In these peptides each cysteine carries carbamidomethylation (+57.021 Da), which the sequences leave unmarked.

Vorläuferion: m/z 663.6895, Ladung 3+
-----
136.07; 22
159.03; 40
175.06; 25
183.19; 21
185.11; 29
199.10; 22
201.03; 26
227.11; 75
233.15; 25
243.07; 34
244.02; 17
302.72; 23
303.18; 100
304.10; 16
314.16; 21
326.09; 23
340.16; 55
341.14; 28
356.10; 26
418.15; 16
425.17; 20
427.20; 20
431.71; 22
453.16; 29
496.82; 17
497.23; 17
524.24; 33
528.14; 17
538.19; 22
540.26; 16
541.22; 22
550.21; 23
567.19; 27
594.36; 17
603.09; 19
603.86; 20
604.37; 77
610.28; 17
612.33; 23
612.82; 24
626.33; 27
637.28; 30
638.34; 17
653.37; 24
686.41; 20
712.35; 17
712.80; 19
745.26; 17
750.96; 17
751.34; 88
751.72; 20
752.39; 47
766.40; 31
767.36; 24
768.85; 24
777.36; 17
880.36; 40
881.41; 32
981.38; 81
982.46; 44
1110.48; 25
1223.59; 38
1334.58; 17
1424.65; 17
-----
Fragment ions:
y1: 175.06
y2: 303.18
y3: 418.15
y5: 604.37
y5++: 302.72
y6: 751.34
y7: 880.36
y8: 981.38
y9: 1110.48
y10: 1223.59
y10++: 612.82
y12++: 712.80
y13++: 768.85
b3: 340.16
b4: 453.16
b4++: 227.11
b6: 637.28
b7: 766.40
y11-H2O: 1334.58
b14-H2O++: 777.36
a2: 183.19
y8 isotope: 982.46
Assignment: LPELLAELETEFSVDKR 99%
Mods: none
Elemental formula: C89H145N21O30
Error: +0.0 ppm
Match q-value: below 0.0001
Protein: Sulfatase-modifying factor enzyme-like domain-containing protein (Tery_3524, Q10YR1)
Protein positions: 410-426
Measured neutral mass: 1988.047 Da
Order taken from the database: L1-E3, S13-V14

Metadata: Derived from Trichodesmium erythraeum IMS101. Proteins were cut into peptides with trypsin. The mass spectrometer was Orbitrap Fusion. The fragment scans are low resolution (about ±0.5 m/z).